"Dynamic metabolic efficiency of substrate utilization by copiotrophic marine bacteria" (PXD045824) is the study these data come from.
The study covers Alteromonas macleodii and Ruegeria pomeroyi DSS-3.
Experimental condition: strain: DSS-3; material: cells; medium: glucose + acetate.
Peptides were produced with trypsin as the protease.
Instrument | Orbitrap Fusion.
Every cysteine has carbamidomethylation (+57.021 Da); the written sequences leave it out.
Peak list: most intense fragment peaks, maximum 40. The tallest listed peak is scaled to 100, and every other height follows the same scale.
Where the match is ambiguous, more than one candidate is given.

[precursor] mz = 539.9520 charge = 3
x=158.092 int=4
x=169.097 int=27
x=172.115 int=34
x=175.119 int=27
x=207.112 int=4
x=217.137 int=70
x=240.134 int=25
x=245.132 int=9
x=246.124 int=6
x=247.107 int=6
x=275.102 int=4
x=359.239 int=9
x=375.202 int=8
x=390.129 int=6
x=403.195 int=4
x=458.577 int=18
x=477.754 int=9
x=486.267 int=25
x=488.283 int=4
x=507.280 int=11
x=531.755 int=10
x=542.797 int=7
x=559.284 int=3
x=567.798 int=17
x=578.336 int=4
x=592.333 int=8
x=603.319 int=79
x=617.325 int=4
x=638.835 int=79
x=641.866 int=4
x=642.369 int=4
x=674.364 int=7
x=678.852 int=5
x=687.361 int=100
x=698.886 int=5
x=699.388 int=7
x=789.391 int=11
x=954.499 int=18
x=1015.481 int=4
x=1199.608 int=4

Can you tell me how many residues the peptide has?
14 amino acid residues.

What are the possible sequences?
MIPAAYPTREEIAR
Match probability: 99%
Other contenders: n/a

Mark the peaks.
158.092 = y1-NH3; 169.097 = int PA; 175.119 = y1; 217.137 = a2; 240.134 = int PAA; 245.132 = b2; 359.239 = y3; 403.195 = int PAAY; 458.577 = y12³⁺; 477.754 = y8-NH3²⁺; 486.267 = y8²⁺; 488.283 = y4; 559.284 = y9-NH3²⁺; 567.798 = y9²⁺; 603.319 = y10²⁺; 617.325 = y5; 638.835 = y11²⁺; 678.852 = y12-NH3²⁺; 687.361 = y12²⁺; 954.499 = y8-NH3